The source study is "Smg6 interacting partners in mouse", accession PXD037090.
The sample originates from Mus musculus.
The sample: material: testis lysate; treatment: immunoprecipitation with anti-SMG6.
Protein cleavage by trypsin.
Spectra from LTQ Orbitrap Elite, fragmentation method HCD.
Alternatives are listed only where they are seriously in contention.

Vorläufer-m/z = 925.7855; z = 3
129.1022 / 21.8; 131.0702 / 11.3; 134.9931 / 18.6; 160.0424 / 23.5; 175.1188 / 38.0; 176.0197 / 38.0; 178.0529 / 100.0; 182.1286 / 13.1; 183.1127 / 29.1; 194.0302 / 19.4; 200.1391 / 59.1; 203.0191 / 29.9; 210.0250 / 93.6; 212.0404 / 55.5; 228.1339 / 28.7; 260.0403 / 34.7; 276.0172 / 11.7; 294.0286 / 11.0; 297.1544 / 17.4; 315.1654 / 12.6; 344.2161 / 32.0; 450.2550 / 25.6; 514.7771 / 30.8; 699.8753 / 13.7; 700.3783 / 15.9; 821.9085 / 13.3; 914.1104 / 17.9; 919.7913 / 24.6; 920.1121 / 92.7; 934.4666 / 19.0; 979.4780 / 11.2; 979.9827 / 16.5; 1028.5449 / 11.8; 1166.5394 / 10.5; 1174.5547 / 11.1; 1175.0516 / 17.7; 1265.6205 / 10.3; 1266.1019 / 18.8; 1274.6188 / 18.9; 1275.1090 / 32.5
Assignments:
ion	m/z
y1	175.1188
y6 2+	344.2161
y8 2+	450.2550
y9	1028.5449
y9 2+	514.7771
y12 2+	699.8753
y14 2+	821.9085
y17 2+	979.4780
y21 2+	1174.5547
y23 2+	1274.6188
b2	228.1339
b3	315.1654
y23-NH3 2+	1266.1019
b3-H2O	297.1544
a2	200.1391
precursor-NH3 3+	920.1121
y12 2+ isotope	700.3783
y17 2+ isotope	979.9827
y21 2+ isotope	1175.0516
Rank 1: QVSLSSTDSLDEDRVDEPDVLGSRR, probability 90%
Molecular formula: C112H187N35O47
Monoisotopic mass: 2774.3319 Da
Mass error: +1.0 ppm
Intensity explained: 44%
Cleavages seen: 10 of 24
From protein: Telomerase-binding protein EST1A (Smg6, P61406)
Residues: 294-318
Protein's organism: Mus musculus